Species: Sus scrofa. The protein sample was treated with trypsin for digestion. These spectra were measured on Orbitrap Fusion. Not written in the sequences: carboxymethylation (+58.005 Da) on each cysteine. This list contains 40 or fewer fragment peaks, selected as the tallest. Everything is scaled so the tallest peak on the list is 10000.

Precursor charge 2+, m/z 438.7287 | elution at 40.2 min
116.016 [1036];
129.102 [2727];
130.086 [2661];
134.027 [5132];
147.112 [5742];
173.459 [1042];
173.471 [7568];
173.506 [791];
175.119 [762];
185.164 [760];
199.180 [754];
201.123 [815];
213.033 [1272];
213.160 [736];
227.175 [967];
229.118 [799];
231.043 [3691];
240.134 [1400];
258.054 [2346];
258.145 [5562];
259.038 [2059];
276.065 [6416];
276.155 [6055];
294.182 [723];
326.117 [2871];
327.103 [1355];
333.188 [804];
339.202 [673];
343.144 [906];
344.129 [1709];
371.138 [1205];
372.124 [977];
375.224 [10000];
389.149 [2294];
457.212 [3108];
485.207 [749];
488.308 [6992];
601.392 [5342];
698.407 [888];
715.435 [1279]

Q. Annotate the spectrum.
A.
y1 +K 147.112
y2 +E 276.155
y3 +V 375.224
y4 +L 488.308
y5 +L 601.392
y6 +N 715.435
b2 +CN 276.065
b3 +L 389.149
y1-H2O 129.102
y1-NH3 130.086
y2-H2O 258.145
y6-NH3 698.407
b2-H2O 258.054
b2-NH3 259.038
b3-H2O 371.138
b3-NH3 372.124
b4-NH3 485.207
a1 134.027
internal LV-CO 185.164
internal LL-CO 199.180
internal VE-CO 201.123
internal LV 213.160
internal LL 227.175
internal VE 229.118

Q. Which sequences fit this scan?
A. CNLLVEK (99%)

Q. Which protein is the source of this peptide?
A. Alpha-2-HS-glycoprotein (AHSG, P29700), residues 216 to 222; number of other genes with the same peptide: 1.

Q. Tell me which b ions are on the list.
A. b2 and b3.

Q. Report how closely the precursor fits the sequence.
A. Taking 438.7284 as the calculated m/z, the error equals +0.7 ppm.

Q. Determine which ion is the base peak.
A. The signal at m/z 375.224 is annotated y3: the last 3 residues (VEK), charge 1+.